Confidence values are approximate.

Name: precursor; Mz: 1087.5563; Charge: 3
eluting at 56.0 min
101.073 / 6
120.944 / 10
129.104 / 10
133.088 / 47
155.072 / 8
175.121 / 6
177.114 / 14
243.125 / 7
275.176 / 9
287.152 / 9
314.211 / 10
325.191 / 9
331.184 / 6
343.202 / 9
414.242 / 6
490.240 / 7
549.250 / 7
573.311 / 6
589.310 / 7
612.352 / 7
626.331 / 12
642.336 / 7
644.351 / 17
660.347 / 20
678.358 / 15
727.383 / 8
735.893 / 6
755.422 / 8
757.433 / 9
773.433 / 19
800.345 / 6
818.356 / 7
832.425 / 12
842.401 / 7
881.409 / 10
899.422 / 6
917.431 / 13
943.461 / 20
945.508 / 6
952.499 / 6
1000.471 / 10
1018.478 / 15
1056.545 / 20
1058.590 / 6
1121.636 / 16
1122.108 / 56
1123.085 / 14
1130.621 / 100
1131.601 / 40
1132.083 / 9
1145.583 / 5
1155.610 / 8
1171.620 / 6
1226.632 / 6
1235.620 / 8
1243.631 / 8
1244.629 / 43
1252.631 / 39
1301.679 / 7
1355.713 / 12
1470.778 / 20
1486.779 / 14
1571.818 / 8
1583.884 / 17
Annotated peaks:
612.352  y5
727.383  y6 +D
943.461  y8 +TD
1056.545  y9 +I
1155.610  y10 +V
1470.778  y13 +PFA
735.893  y13²⁺
1571.818  y14 +T
1145.583  y22²⁺
1244.629  y24²⁺ +PT
343.202  b3 +LTQ
490.240  b4 +M(+15.99)
589.310  b5 +V
660.347  b6 +A
773.433  b7 +I
129.104  y1-H2O
1355.713  y12-H2O
678.358  y12-H2O²⁺
1235.620  y24-H2O²⁺
325.191  b3-H2O
642.336  b6-H2O
755.422  b7-H2O
314.211  int. VIT
101.073  imm(Q)
Suggested sequence: LTQM(+15.99)VAIPTTSGTGSEVTPFAVITDDQTHVK
How sure: probable
Calculated mass: 3259.6282 Da; Precursor mass error: +5.8 ppm; Explained intensity: 32%; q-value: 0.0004; Species: Leuconostoc gelidum; Observed mass: 3259.647 Da; Stretches of unproven order: L1-Q3, P8-T9, T10-V17, P19-A21, T24-D25, Q27-K31

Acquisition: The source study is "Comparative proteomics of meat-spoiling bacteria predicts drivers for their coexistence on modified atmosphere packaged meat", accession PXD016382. Digestion enzyme: trypsin. The measurements used Q Exactive HF-X as the mass spectrometer and HCD for fragmentation.